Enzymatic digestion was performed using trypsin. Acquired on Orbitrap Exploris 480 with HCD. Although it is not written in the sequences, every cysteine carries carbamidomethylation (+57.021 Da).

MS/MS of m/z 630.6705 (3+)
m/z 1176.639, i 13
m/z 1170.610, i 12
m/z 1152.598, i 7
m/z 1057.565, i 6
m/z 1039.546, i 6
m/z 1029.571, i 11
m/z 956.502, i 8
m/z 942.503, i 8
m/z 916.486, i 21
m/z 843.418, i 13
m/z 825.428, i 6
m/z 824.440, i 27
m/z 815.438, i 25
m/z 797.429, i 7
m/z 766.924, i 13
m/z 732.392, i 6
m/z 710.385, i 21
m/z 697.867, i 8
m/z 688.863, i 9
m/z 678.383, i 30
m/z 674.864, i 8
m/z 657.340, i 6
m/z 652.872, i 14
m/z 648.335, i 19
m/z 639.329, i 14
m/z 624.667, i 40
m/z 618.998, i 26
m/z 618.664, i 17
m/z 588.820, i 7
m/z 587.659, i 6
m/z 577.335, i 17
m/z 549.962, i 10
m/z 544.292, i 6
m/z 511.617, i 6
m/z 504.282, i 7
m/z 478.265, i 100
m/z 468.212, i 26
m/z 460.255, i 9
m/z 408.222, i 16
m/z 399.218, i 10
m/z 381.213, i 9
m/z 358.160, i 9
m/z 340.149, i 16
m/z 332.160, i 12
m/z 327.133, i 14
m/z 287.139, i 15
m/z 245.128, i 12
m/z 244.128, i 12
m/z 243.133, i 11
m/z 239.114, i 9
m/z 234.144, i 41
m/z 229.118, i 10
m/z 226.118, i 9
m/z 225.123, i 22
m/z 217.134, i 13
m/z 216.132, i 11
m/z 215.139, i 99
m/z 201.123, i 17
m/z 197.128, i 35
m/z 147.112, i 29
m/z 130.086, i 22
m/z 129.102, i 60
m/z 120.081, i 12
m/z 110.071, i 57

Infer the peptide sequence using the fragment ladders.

The uncharged mass of the precursor at m/z 630.6705 (3+) is 1888.990 Da.

y ladder, starting at 19.018 for water plus a proton, read from the C-terminus:
y1 147.112: +128.094 = K
y2 234.144: +87.032 = S
y3 381.213: +147.069 = F
y4 478.265: +97.052 = P
y5 577.335: +99.070 = V
y6 678.383: +101.048 = T
y7 815.438: +137.055 = H
y8 916.486: +101.048 = T
y9 1029.571: +113.085 = L/I
y10 1176.639: +147.068 = F
Intact peptide (MH+) less the final y ion: 713.36 = residues not identified by this step

The b series goes from the N-terminus, and its starting value is a proton (1.007):
b2 243.133: +242.126 = possibly E + L/I, or K + N (order not shown)
b3 358.160: +115.027 = D

From b 358.160, y 1176.639 and the neutral mass: 356.21 = residues not identified by this step

Partial sequence: <242.126>D<356.21>FLTHTVPFSK. Each L may be isoleucine.

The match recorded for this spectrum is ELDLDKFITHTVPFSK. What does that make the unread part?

- EL: calculated 242.127, observed 242.126
- LDK: calculated 356.206, observed 356.21
Whole peptide: calculated 1888.993 Da, measured 1888.990.

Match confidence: very high
Explained peaks:
  110.071 immonium H
  120.081 immonium F
  129.102 y1-H2O
  130.086 y1-NH3
  147.112 y1
  197.128 internal-VP
  201.123 internal-TV
  215.139 a2
  216.132 y2-H2O
  217.134 internal-PF-CO
  225.123 b2-H2O
  229.118 internal-LD
  234.144 y2
  239.114 internal-TH
  243.133 b2
  244.128 internal-DK
  245.128 internal-PF
  332.160 internal-PFS
  340.149 b3-H2O
  358.160 b3
  381.213 y3
  399.218 y7-H2O 2+
  408.222 y7 2+
  460.255 y4-H2O
  478.265 y4
  504.282 internal-LDKF
  511.617 y13 3+
  549.962 y14 3+
  577.335 y5
  587.659 y15 3+
  588.820 y10 2+
  624.667 precursor-H2O 3+
  648.335 b11-H2O 2+
  652.872 y11 2+
  657.340 b11 2+
  678.383 y6
  697.867 b12-H2O 2+
  710.385 y12 2+
  766.924 y13 2+
  797.429 y7-H2O
  815.438 y7
  824.440 y14 2+
  843.418 b7-H2O
  916.486 y8
  956.502 b8-H2O
  1029.571 y9
  1176.639 y10